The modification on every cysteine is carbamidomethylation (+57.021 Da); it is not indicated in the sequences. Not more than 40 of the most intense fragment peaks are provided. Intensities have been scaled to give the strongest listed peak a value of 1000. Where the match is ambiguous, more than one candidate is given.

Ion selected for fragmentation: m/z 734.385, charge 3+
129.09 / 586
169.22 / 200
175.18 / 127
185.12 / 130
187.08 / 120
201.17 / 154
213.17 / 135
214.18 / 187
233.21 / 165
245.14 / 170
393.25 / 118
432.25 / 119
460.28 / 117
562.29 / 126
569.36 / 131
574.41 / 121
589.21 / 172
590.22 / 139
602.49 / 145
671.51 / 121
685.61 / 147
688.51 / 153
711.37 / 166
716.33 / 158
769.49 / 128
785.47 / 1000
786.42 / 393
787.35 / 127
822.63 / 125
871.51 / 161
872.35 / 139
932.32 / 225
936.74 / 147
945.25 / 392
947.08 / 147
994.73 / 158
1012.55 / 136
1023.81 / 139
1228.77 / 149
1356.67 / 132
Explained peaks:
| m/z | ion |
|---|---|
| 129.09 | a2 |
| 175.18 | y1 |
| 214.18 | b3 |
| 393.25 | y6^2+ |
| 432.25 | a5 |
| 460.28 | y3 or b5 |
| 589.21 | y4 |
| 688.51 | y5 |
| 785.47 | y6 |
| 786.42 | y6 13C |
| 871.51 | y15^2+ or b17^2+ |
| 945.25 | y16^2+ |
| 994.73 | y17^2+ |
| 1012.55 | y8 |
| 1228.77 | y10 |
| 1356.67 | y11 |
Match: GVGVFGNDVKDTNIPVEVWR
Estimated confidence: 99%
Molecular formula: C99H153N27O30; Calculated mass: 2200.1277 Da; Bond coverage: 9 of 19; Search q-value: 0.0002

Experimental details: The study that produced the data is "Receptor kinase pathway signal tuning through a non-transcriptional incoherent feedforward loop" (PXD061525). Species of origin: Arabidopsis thaliana. The enzyme used for digestion was trypsin. Acquisition was done on Orbitrap Fusion. MS2 resolution: low (0.5 m/z tolerance).